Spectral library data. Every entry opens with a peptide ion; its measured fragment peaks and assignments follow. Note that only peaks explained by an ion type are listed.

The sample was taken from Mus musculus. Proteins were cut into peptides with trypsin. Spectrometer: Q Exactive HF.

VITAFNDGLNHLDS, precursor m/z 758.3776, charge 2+
110.07 : 10 [immonium H]
120.08 : 28 [immonium F]
145.10 : 13 [TA-CO internal]
173.09 : 11 [TA internal]
185.17 : 100 [a2]
197.13 : 4 [IT-H2O internal]
213.16 : 43 [b2]
215.14 : 6 [IT internal]
223.16 : 4 [HL-CO internal]
251.15 : 11 [HL internal]
252.11 : 11 [NH internal]
262.12 : 4 [FN internal]
296.20 : 22 [b3-H2O]
314.21 : 18 [b3]
320.16 : 7 [TAF internal]
365.19 : 7 [LNH internal]
366.18 : 4 [HLD internal]
367.23 : 9 [b4-H2O]
377.15 : 4 [FND internal]
422.21 : 5 [GLNH internal]
471.22 : 19 [y4]
480.22 : 7 [NHLD internal]
568.24 : 5 [y5-NH3]
585.26 : 12 [y5]
755.37 : 22 [y7]
852.38 : 3 [y8-H2O]
870.39 : 14 [y8]
967.41 : 5 [y9-NH3]
984.44 : 18 [y9]
1114.48 : 4 [y10-NH3]
1131.51 : 18 [y10]
1202.54 : 6 [y11]
1303.61 : 12 [y12]
How sure: near certain, 99%